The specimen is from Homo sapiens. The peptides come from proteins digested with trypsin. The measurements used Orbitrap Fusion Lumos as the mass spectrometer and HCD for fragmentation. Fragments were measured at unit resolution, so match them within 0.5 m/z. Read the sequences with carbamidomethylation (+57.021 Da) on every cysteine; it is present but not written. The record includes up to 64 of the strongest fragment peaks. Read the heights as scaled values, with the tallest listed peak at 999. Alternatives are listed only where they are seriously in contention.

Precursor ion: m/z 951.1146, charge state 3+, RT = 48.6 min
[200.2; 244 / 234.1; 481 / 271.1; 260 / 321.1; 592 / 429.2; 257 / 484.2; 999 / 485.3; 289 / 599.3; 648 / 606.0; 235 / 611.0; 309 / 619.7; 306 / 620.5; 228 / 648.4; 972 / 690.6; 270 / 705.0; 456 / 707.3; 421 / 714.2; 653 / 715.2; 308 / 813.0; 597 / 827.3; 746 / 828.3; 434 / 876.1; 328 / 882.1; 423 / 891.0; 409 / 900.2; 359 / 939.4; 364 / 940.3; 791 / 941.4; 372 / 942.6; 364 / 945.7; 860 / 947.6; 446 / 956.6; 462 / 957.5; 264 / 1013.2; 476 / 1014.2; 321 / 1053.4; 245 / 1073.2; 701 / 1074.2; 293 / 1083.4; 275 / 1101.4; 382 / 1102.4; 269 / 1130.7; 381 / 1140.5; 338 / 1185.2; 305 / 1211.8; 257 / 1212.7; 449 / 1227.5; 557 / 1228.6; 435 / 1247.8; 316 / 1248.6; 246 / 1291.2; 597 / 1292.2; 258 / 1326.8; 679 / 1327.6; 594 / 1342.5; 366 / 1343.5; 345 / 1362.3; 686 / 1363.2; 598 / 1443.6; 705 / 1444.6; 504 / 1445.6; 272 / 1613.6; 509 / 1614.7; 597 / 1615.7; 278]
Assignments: [(234.1, "y2"), (321.1, "y3"), (484.2, "y4"), (599.3, "y5"), (714.2, "y6"), (827.3, "y7"), (940.3, "y8"), (1053.4, "y9"), (1140.5, "y10"), (1227.5, "y11"), (1342.5, "y12"), (1443.6, "y13"), (1613.6, "y15"), (876.1, "y16^2+"), (1073.2, "y20^2+"), (1130.7, "y21^2+"), (1211.8, "y22^2+"), (1247.8, "y23^2+"), (1291.2, "y24^2+"), (1326.8, "y25^2+"), (1362.3, "y26^2+"), (200.2, "b2"), (271.1, "b3"), (429.2, "b5"), (707.3, "b7"), (1101.4, "b11"), (619.7, "b12^2+"), (648.4, "b13^2+"), (705.0, "b14^2+"), (813.0, "b16^2+"), (900.2, "b18^2+"), (956.6, "b19^2+"), (1013.2, "b20^2+"), (1083.4, "b11-H2O"), (485.3, "y4 13C"), (715.2, "y6 13C"), (828.3, "y7 13C"), (941.4, "y8 13C"), (1102.4, "b11 13C"), (1228.6, "y11 13C"), (1343.5, "y12 13C"), (1444.6, "y13 13C"), (1614.7, "y15 13C")]
Top candidate: KAASAYDYGSSHGLTDSSLLLDDYSSK
Reliability: 0.99
Alternatives: none found
Modifications: none | Elemental formula: C123H187N31O47 | Error: +0.8 ppm | Matched intensity: 73% | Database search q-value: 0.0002 | Source protein: Myomesin-1 (MYOM1, P52179) | Protein positions: 85-111 | Organism: Homo sapiens | Observed mass: 2850.322 Da | Order not shown by the fragments: Y8-S11, S26-K27